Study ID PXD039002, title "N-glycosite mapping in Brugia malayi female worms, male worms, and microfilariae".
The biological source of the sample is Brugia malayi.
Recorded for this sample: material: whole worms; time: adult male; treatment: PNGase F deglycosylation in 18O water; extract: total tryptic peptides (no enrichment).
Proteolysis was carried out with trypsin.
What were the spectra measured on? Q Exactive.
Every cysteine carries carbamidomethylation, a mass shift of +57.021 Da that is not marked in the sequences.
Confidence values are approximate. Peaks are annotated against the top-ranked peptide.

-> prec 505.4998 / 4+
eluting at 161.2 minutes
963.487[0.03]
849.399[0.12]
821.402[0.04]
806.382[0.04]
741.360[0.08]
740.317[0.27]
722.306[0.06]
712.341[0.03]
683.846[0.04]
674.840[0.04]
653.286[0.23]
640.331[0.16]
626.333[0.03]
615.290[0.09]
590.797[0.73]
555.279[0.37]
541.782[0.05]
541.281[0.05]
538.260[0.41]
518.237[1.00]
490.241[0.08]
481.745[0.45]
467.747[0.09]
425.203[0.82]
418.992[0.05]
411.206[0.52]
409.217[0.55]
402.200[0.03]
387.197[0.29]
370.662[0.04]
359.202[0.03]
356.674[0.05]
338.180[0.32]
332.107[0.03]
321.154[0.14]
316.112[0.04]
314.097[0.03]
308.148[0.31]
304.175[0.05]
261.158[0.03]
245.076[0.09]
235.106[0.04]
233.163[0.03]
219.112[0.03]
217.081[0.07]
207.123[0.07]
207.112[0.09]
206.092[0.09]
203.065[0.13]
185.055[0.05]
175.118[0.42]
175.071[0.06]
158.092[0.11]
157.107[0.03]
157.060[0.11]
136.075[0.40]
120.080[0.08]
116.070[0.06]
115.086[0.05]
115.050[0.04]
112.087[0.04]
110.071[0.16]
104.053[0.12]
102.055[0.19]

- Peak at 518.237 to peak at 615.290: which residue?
  The residue matching the gap of 97.053 is proline (P), residue mass 97.053.

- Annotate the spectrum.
  175.118	y1
338.180	y2
409.217	y3
538.260	y4
653.286	y5
740.317	y6
370.662	y6++
387.197	b3
518.237	b4
615.290	b5
308.148	b5++
712.341	b6
356.674	b6++
849.399	b7
425.203	b7++
481.745	b8++
555.279	b9++
590.797	b10++
640.331	b11++
683.846	b12++
741.360	b13++
157.107	y1-H2O
158.092	y1-NH3
321.154	y2-NH3
722.306	y6-H2O
674.840	b12-H2O++
359.202	a3
490.241	a4
821.402	a7
175.071	internal SD-CO
185.055	internal SD-H2O
203.065	internal SD
207.112	internal AY-CO
217.081	internal DE-CO
219.112	internal FA
233.163	internal LF-CO
235.106	internal AY
245.076	internal DE
261.158	internal LF
314.097	internal SDE-H2O
316.112	internal DEA
332.107	internal SDE
102.055	Imm-E
104.053	Imm-M
110.071	Imm-H
112.087	Imm-R-NH3
120.080	Imm-F
136.075	Imm-Y

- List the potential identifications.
    RTEMPPHLFAVSDEAYR, probability 99%